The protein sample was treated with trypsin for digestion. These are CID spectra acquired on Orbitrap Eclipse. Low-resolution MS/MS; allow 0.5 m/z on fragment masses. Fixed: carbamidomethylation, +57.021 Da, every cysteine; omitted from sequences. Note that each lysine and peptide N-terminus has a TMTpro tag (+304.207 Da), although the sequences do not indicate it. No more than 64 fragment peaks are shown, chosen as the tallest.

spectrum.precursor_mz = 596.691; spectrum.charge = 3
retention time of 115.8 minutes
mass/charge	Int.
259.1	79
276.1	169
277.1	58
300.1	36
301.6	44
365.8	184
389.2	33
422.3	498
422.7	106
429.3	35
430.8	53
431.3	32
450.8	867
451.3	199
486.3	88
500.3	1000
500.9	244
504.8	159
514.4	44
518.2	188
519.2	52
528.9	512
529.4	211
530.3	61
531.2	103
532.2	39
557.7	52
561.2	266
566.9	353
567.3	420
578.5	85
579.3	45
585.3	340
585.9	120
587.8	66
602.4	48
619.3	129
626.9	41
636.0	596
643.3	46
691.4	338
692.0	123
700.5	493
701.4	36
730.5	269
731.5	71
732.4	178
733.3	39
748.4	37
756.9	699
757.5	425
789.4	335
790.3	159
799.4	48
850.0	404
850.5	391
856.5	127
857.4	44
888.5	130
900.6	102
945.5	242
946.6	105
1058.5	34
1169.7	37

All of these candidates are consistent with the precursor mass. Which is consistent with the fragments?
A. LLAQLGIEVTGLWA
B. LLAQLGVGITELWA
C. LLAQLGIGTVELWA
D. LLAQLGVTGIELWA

B (LLAQLGVGITELWA).

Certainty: very high, 99%
Peak labels: [(276.1, "y2"), (365.8, "b4^2+"), (389.2, "y3"), (422.3, "b5^2+"), (450.8, "b6^2+"), (500.3, "b7^2+"), (518.2, "y4"), (519.2, "y4 iso1"), (528.9, "b8^2+"), (531.2, "b2"), (532.2, "b2 iso1"), (585.3, "b9^2+"), (602.4, "b3"), (619.3, "y5"), (626.9, "b10-18^2+"), (636.0, "b10^2+"), (691.4, "b11-18^2+"), (700.5, "b11^2+"), (730.5, "b4"), (731.5, "b4 iso1"), (732.4, "y6"), (733.3, "y6 iso1"), (756.9, "b12^2+"), (789.4, "y7"), (790.3, "y7 iso1"), (850.0, "b13^2+"), (888.5, "y8"), (900.6, "b6"), (945.5, "y9"), (946.6, "y9 iso1"), (1058.5, "y10")]